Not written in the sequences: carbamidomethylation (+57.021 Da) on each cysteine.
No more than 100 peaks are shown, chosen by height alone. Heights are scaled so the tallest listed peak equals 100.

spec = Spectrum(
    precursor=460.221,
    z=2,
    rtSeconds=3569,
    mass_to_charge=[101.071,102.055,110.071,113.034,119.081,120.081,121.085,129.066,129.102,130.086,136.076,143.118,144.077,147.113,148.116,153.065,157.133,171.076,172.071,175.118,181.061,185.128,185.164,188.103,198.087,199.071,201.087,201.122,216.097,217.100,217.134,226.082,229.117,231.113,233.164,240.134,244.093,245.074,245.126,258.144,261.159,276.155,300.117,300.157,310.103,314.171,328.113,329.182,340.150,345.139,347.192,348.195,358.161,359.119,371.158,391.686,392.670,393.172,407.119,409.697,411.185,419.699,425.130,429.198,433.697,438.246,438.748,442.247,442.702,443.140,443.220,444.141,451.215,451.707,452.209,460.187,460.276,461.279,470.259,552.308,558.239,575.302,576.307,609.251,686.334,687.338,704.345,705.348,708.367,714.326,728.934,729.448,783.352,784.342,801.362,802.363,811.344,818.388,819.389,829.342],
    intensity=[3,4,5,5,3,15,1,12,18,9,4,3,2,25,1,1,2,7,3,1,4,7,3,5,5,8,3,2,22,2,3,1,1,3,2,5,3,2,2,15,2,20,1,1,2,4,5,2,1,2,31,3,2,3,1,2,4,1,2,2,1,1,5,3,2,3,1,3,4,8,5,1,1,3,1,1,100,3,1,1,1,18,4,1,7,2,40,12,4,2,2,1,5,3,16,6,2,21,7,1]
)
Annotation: 147.113 [y1] | 276.155 [y2] | 347.192 [y3] | 575.302 [y5] | 704.345 [y6] | 818.388 [y7] | 409.697 [y7^2+] | 216.097 [b2] | 345.139 [b3] | 129.102 [y1-H2O] | 130.086 [y1-NH3] | 258.144 [y2-H2O] | 329.182 [y3-H2O] | 686.334 [y6-H2O] | 801.362 [y7-NH3] | 198.087 [b2-H2O] | 199.071 [b2-NH3] | 328.113 [b3-NH3] | 443.140 [b4-NH3] | 188.103 [a2] | 451.215 [parent-H2O^2+] | 451.707 [parent-NH3^2+] | 157.133 [int. IA-CO] | 185.128 [int. IA] | 201.087 [int. AE] | 201.122 [int. DI-CO] | 226.082 [int. NE-H2O] | 229.117 [int. DI] | 244.093 [int. NE] | 300.157 [int. DIA] | 314.171 [int. IAE] | 340.150 [int. EDI-H2O] | 358.161 [int. EDI] | 359.119 [int. NED] | 429.198 [int. EDIA] | 102.055 [immonium E] | 148.116 [y1 iso1] | 217.100 [b2 iso1] | 348.195 [y3 iso1] | 444.141 [b4-NH3 iso1] | 452.209 [parent-NH3^2+ iso1] | 576.307 [y5 iso1] | 687.338 [y6-H2O iso1] | 705.348 [y6 iso1] | 802.363 [y7-NH3 iso1] | 819.389 [y7 iso1]
Sequence: TNEDIAEK (99%)
Mods: none; Calculated mass: 918.4294 Da; Matched intensity: 58%; Bonds covered: 6 of 7; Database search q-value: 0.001; Specificity: one end was not made by the enzyme

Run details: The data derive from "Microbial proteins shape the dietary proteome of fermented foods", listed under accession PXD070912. The proteins underwent trypsin digestion. The fragmentation method was HCD, and the measurements were made on Orbitrap Exploris 480.